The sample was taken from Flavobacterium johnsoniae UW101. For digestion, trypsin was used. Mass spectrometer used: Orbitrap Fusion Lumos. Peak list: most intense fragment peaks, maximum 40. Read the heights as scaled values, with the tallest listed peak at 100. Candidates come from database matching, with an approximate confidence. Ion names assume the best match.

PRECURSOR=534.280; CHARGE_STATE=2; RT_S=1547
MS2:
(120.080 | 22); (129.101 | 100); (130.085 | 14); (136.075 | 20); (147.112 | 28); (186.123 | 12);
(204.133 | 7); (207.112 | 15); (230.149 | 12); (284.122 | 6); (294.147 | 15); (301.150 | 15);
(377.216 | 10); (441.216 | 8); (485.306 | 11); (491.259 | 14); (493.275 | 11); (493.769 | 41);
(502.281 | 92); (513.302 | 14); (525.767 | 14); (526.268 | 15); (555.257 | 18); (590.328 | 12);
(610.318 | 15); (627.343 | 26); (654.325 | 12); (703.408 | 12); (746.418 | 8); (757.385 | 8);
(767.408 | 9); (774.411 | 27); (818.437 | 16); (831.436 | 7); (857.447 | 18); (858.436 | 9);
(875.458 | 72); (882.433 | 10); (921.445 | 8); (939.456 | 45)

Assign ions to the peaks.
147.112 (y1 +K); 294.147 (y2 +M[Oxidation]); 441.216 (y3 +F); 555.257 (y4 +N); 654.325 (y5 +V); 767.408 (y6 +L); 882.433 (y7 +D); 939.456 (y8 +G); 186.123 (b2 +KG); 301.150 (b3 +D); 513.302 (b5 +LV); 627.343 (b6 +N); 774.411 (b7 +F); 921.445 (b8 +M[Oxidation]); 129.101 (y1-H2O); 130.085 (y1-NH3); 230.149 (y2-CH4SO); 377.216 (y3-CH4SO); 491.259 (y4-CH4SO); 590.328 (y5-CH4SO); 703.408 (y6-CH4SO); 818.437 (y7-CH4SO); 875.458 (y8-CH4SO); 284.122 (b3-NH3); 610.318 (b6-NH3); 757.385 (b7-NH3); 857.447 (b8-CH4SO); 485.306 (a5); 746.418 (a7); 502.281 (p-CH4SO(2+)); 525.767 (p-NH3(2+)); 120.080 (immonium F); 526.268 (p-NH3(2+) isotope)

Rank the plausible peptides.
1) KGDLVNFM[Oxidation]K: 99%

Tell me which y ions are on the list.
y1, y2, y3, y4, y5, y6, y7 and y8.

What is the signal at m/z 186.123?
The peak at m/z 186.123 belongs to b2, i.e. the first 2 residues (KG), charge 1+.

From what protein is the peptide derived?
ribonucleoside-diphosphate reductase (Fjoh_4066, A5FCJ5), residues 254 to 262.

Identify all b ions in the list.
b2, b3, b5, b6, b7 and b8.